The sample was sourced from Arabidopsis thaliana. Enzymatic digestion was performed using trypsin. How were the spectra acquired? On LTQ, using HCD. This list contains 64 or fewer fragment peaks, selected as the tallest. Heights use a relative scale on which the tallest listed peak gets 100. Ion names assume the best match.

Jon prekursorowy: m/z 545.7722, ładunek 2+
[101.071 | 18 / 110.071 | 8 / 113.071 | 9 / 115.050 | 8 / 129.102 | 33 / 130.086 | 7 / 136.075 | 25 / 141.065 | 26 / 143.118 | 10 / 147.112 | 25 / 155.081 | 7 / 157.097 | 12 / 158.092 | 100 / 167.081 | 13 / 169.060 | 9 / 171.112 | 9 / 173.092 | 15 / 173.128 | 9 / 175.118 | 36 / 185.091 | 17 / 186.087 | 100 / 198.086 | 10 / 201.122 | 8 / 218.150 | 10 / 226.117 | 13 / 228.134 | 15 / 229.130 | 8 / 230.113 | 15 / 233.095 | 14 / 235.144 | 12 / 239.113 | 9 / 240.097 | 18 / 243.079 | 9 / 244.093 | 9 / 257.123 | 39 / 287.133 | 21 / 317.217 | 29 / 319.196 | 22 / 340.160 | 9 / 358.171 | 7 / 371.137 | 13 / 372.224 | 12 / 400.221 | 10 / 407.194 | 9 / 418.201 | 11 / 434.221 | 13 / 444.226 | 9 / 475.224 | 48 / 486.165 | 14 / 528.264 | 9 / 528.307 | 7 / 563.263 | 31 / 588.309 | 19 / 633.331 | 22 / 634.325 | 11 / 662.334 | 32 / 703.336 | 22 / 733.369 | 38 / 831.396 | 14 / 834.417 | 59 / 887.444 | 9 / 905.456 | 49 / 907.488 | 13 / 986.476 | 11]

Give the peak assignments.
y1 +K	147.11
y2 +A	218.15
y3 +T	319.20
y4 +D	434.22
y5 +E	563.26
y6 +V	662.33
y7 +A	733.37
y8 +T	834.42
y9 +A	905.46
b2 +NA	186.09
b3 +A	257.12
b4 +T	358.17
y1-H2O	129.10
y1-NH3	130.09
y2-NH3	201.12
y9-H2O	887.44
y9-H2O^2+	444.23
b2-NH3	169.06
b3-H2O	239.11
b3-NH3	240.10
b4-H2O	340.16
a2	158.09
a3	229.13
internal AV-CO	143.12
internal AT-H2O	155.08
internal AV	171.11
internal AT	173.09

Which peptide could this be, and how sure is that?
NAATAVEDTAK [0.99]
Probably co-isolated: EMQDLGGGER, charge 2, m/z 546.24; its peaks: y1 175.12, y4 418.20, y5 475.22, y6 588.31, y7 703.34, y8 831.40